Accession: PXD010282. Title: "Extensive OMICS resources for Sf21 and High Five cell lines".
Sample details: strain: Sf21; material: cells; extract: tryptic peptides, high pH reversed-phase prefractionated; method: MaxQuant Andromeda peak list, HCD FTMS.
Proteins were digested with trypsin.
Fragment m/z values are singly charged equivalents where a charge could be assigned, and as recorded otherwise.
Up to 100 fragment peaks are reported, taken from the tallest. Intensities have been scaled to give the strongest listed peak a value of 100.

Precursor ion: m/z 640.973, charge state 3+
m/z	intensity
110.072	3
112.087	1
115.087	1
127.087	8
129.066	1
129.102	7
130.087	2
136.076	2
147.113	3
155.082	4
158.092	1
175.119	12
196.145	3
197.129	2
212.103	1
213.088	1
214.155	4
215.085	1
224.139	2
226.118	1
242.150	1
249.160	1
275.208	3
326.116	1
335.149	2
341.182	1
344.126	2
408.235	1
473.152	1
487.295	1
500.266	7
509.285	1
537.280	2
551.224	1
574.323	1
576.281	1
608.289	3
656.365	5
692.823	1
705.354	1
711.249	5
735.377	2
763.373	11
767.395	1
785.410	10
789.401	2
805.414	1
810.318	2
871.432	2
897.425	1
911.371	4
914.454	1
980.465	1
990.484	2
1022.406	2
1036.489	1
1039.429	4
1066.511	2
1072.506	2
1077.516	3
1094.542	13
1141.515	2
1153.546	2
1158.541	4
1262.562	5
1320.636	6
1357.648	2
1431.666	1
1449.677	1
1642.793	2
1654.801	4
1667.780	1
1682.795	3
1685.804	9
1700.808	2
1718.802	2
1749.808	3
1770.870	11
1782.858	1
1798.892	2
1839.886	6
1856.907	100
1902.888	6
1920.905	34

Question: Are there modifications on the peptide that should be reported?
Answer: Yes. Modification entry: oxidation on M9.

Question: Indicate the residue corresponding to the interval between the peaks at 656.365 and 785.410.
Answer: Measured gap 129.045 versus residue mass 129.043: a match to glutamate (E).

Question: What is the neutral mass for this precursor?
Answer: 1919.897 Da, the result of (m/z minus 1.00728) times 3.

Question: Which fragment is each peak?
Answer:
p	1920.905
y(9)-CH4SO	1094.542
y(1)	175.119
b(7)	763.373
y(6)	785.410
a(2)	127.087
y(4)	500.266
y(11)-CH4SO	1320.636
y(5)	656.365
y(9)	1158.541
b(2)	155.082
b(15)-CH4SO	1682.795
y(14)-NH3	1749.808
b(10)-CH4SO	1072.506
b(12)-CH4SO	1357.648
a(7)	735.377
b(5)	537.280
y(9)-NH3	1141.515
a(3)	224.139
y(7)-NH3	897.425
y(12)-CH4SO	1449.677
b(4)	408.235
a(5)	509.285
y(7)	914.454
y(6)-H2O	767.395
y(11)++	692.823
y(1)-NH3	158.092
Imm-R-NH3	112.087

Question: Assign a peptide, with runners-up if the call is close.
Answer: GPPREPEPM(ox)EERPPMR (confidence 99%)

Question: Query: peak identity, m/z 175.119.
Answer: m/z: 175.119 | Ion: y(1) | Description: the last residue (R), charge 1+

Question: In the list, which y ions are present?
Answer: y1, y4, y5, y6, y7, y9 and y11.

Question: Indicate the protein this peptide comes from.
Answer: Plasminogen activator inhibitor 1 RNA-binding protein (LOC118266810, A0A2H1WD76, Spodoptera frugiperda), residues 356 to 371.